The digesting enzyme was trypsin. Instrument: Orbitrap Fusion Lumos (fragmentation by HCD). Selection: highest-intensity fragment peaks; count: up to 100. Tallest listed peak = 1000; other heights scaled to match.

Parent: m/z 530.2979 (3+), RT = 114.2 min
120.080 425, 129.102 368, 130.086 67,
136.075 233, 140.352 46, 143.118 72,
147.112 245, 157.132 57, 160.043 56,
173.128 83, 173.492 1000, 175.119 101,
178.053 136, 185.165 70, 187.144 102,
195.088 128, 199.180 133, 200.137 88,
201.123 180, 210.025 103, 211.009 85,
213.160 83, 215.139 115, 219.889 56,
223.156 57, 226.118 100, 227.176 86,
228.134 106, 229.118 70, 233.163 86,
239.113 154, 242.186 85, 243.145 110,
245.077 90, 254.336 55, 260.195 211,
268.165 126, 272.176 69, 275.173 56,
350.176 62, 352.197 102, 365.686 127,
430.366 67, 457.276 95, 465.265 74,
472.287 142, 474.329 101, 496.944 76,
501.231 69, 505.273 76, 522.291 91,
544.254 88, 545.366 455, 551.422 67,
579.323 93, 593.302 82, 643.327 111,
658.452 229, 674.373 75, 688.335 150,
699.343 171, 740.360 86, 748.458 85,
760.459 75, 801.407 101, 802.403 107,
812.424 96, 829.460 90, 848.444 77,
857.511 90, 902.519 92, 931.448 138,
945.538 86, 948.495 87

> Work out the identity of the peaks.
y1 +K 147.11, y2 +L 260.20, y3²⁺ +I 187.14, y4 +T 474.33, y5 +A 545.37, y6 +I 658.45, y8 +DE 902.52, b2 +NK 243.15, b4 +TL 457.28, b7 +TED 802.40, b8 +E 931.45, y1-H2O 129.10, y1-NH3 130.09, y2-H2O 242.19, b2-NH3 226.12

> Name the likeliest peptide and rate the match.
NKTLTEDEIATILK
Confidence: almost certain

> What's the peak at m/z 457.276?
The peak at m/z 457.276 is assigned to b4, which represents the first 4 residues (NKTL), charge 1+.

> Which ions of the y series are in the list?
y1, y2, y3, y4, y5, y6 and y8.

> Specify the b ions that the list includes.
b2, b4, b7 and b8.